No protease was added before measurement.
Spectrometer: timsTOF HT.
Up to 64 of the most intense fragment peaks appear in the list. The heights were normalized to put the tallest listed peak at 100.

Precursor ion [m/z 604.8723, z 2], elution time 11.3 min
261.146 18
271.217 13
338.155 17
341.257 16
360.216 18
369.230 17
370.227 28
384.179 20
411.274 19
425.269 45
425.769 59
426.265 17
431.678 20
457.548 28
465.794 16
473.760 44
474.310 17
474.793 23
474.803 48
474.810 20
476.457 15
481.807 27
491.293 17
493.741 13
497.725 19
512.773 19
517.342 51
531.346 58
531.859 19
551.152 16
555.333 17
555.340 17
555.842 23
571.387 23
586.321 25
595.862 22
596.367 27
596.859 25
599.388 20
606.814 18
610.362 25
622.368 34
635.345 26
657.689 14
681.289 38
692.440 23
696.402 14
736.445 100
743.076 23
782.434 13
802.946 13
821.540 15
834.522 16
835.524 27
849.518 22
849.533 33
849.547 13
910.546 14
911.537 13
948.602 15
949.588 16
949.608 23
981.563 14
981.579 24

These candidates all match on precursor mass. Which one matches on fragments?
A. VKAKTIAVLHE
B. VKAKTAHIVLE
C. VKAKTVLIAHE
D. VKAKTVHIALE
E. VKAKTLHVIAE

Chosen: B (VKAKTAHIVLE). Count of matched b and y ions: 6 for A, 15 for B, 6 for C, 9 for D and 6 for E.

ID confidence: near certain, 99%
Peak labels:
261.15	y2 +LE
360.22	y3 +V
610.36	y5 +HI
782.43	y7 +TA
910.55	y8 +K
981.58	y9 +A
491.29	y9²⁺
555.34	y10²⁺ +K
599.39	b6
736.45	b7 +H
849.53	b8 +I
425.27	b8²⁺
948.60	b9 +V
474.80	b9²⁺
531.35	b10²⁺ +L
465.79	b9-H2O²⁺
271.22	a3
821.54	a8
595.86	parent-H2O²⁺
596.37	parent-NH3²⁺
555.84	y10²⁺ M+1